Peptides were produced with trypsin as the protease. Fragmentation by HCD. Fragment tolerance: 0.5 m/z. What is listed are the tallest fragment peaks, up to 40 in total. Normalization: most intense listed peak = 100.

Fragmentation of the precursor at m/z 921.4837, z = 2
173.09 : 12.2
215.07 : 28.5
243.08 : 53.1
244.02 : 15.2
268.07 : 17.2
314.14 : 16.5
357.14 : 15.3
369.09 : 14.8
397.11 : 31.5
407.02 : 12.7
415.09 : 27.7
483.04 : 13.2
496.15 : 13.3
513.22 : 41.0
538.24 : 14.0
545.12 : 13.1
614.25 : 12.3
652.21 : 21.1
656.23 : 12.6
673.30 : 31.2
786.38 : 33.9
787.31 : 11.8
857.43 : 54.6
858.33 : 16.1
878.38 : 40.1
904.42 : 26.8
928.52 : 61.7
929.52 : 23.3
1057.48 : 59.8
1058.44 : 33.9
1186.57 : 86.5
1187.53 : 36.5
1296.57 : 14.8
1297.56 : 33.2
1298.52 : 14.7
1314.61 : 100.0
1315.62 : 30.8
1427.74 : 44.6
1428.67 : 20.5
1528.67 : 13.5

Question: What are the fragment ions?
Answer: 545.12 [y4], 673.30 [y5], 786.38 [y6], 857.43 [y7], 928.52 [y8], 1057.48 [y9], 1186.57 [y10], 1314.61 [y11], 1427.74 [y12], 1528.67 [y13], 243.08 [b2], 314.14 [b3], 415.09 [b4], 656.23 [b6], 1297.56 [b12], 1296.57 [y11-H2O], 397.11 [b4-H2O], 215.07 [a2], 787.31 [y6 13C], 858.33 [y7 13C], 929.52 [y8 13C], 1058.44 [y9 13C], 1187.53 [y10 13C], 1298.52 [b12 13C], 1315.62 [y11 13C], 1428.67 [y12 13C]

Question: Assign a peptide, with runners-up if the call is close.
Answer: LEATLQEEAAIQQELR
Assignment confidence: 99%

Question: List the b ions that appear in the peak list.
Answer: b2, b3, b4, b6 and b12.